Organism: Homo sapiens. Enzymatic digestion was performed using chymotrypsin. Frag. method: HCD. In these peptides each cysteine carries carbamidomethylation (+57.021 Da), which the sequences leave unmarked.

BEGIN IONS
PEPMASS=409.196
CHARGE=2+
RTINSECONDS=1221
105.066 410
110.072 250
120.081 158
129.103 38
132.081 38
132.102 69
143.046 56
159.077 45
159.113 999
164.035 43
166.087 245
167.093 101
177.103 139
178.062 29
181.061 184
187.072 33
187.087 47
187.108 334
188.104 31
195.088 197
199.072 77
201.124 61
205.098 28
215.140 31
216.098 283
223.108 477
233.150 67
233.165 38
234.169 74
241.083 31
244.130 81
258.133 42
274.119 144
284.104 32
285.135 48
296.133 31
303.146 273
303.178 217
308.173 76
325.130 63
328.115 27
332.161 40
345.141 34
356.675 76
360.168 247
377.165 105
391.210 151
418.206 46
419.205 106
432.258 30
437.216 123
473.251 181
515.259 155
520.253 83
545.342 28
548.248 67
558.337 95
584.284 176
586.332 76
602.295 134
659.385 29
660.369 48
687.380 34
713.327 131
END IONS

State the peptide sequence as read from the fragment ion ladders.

Precursor m/z 409.196, charge 2+, neutral mass 816.377 Da.

y series from the C-terminal end, starting value H2O + H+ (19.018):
y1 166.087: +147.069 = F
y2 303.146: +137.059 = H
y3 360.168: +57.022 = G
y4 473.251: +113.083 = L/I
y5 602.295: +129.044 = E
Gap from the last y ion to MH+: 215.09 = a gap, perhaps N + T, or Q + S

b series, reading in from the N-terminus, initial value a proton (1.007):
b2 216.098: +215.091 = a gap, perhaps N + T, or Q + S
b3 345.141: +129.043 = E

From these steps alone: {215.091}ELGHF. L is written for L/I.

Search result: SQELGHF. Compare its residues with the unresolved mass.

The gap of 215.091 is SQ, calculated 215.091.
Calculated mass 816.377 Da; observed 816.377 Da.

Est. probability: 99%
Interpreted peaks:
  110.072 imm(H)
  120.081 imm(F)
  166.087 y(1)
  188.104 a(2)
  199.072 b(2)-NH3
  216.098 b(2)
  285.135 y(2)-H2O
  303.146 y(2)
  308.173 int LGH
  328.115 b(3)-NH3
  345.141 b(3)
  356.675 y(6)-H2O(2+)
  360.168 y(3)
  437.216 int ELGH
  473.251 y(4)
  584.284 y(5)-H2O
  602.295 y(5)
  713.327 y(6)-NH3